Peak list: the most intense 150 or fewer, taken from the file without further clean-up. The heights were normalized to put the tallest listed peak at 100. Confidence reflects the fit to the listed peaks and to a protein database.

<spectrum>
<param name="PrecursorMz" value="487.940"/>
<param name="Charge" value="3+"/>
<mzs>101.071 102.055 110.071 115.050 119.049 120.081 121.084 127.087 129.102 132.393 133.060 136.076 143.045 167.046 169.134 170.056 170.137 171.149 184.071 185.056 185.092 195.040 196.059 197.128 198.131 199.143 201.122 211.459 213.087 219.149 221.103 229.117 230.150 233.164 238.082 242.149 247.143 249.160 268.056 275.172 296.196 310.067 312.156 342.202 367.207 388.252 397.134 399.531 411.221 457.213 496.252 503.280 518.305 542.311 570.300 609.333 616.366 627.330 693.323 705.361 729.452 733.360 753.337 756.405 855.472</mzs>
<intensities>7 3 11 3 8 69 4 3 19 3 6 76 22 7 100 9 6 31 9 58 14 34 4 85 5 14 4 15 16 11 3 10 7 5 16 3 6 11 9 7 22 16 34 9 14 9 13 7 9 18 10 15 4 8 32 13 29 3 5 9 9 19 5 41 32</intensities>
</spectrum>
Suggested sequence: ERNGIYIIDLQK (0.99)
Mods: none
Calculated mass: 1460.7987 Da
Explained intensity: 22%
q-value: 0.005
Protein: Small ribosomal subunit protein uS2 (rpsB, P21464)
Location: 34-45
Precursor neutral mass: 1460.798 Da
What each peak is: 101.071 [imm(Q)] | 102.055 [a1] | 129.102 [y1-18] | 136.076 [imm(Y)] | 275.172 [y2] | 388.252 [y3] | 457.213 [b4] | 503.280 [y4] | 570.300 [b5] | 616.366 [y5] | 729.452 [y6] | 733.360 [b6]

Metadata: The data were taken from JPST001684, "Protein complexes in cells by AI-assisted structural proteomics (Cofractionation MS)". Organism: Bacillus subtilis subsp. subtilis str. 168. Sample conditions: strain: 168. The digesting enzyme was trypsin. MS instrument: Q Exactive.